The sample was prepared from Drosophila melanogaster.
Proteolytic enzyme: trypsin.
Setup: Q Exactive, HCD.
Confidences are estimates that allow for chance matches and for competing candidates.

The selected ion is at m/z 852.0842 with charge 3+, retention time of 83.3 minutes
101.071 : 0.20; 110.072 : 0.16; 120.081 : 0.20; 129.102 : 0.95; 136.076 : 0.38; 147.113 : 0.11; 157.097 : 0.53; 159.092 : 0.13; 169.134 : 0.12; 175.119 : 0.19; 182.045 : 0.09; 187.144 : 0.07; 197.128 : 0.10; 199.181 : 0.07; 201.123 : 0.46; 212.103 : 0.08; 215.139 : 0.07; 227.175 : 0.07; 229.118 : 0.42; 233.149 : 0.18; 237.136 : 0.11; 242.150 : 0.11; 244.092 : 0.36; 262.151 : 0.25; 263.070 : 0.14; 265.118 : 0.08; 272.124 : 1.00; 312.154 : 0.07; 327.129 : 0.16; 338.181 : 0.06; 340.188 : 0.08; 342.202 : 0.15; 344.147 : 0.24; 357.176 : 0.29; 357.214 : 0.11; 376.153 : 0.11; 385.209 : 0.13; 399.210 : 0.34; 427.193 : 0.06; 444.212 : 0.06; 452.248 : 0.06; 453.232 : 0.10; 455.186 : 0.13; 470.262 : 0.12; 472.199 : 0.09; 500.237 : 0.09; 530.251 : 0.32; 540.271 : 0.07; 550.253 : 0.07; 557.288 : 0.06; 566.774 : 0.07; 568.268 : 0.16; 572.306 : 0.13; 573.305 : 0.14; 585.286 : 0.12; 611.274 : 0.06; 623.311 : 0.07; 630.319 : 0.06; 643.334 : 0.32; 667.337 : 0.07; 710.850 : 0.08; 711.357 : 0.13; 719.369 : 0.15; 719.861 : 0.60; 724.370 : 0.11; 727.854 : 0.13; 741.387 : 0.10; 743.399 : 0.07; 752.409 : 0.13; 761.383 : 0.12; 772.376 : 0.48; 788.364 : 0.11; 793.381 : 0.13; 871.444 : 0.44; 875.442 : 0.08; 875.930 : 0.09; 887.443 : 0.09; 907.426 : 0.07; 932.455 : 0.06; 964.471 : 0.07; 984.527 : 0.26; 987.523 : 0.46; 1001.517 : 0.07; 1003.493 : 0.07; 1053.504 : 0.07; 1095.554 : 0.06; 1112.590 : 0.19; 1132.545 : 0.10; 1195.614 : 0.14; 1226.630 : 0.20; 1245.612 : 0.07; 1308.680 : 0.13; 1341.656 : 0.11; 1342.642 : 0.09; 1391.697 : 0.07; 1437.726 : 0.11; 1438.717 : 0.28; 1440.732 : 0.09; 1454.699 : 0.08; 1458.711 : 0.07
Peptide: GVDLDQLLDM(+15.99)PN(+0.98)NQLVELMHSR - probable, 90%; or GVDLDQLLDM(+15.99)PNN(+0.98)QLVELMHSR - outside chance, 5%
Same sequence; the site is what is uncertain.
Modified residues: oxidation on M10 and deamidation on N12
Molecular formula: C107H176N30O38S2
Monoisotopic mass: 2553.2203 Da
Precursor mass error: +4.1 ppm
Matched intensity: 64%
Bond coverage: 18 of 21
Protein: 40S ribosomal protein S15 (RpS15, Q7JZW2)
Protein positions: 22-43
Protein's organism: Drosophila melanogaster
Precursor neutral mass: 2553.231 Da
Residues whose order the peaks leave open: G1-V2, Q6-L7, L8-D9
Peak assignments, taking the likeliest candidate:
175.119 y1
262.151 y2
399.210 y3
530.251 y4
643.334 y5
772.376 y6
871.444 y7
984.527 y8
1112.590 y9
1226.630 y10
1341.656 y11
1438.717 y12
719.861 y12^2+
793.381 y13^2+
907.426 y15^2+
157.097 b2
272.124 b3
385.209 b4
500.237 b5
1095.554 y9-NH3
710.850 y12-H2O^2+
611.274 b6-NH3
129.102 a2
357.214 a4
199.181 int. LL-CO
201.123 int. DL-CO
227.175 int. LL
229.118 int. DL
242.150 int. QL
244.092 int. DQ
263.070 int. DM(+15.99)
327.129 int. PN(+0.98)N
342.202 int. LLD
344.147 int. DLD
357.176 int. LDQ
376.153 int. LDM(+15.99)
455.186 int. PN(+0.98)NQ
470.262 int. LDQL
568.268 int. PN(+0.98)NQL
667.337 int. PN(+0.98)NQLV
101.071 imm. Q
110.072 imm. H
711.357 y12-H2O^2+ 13C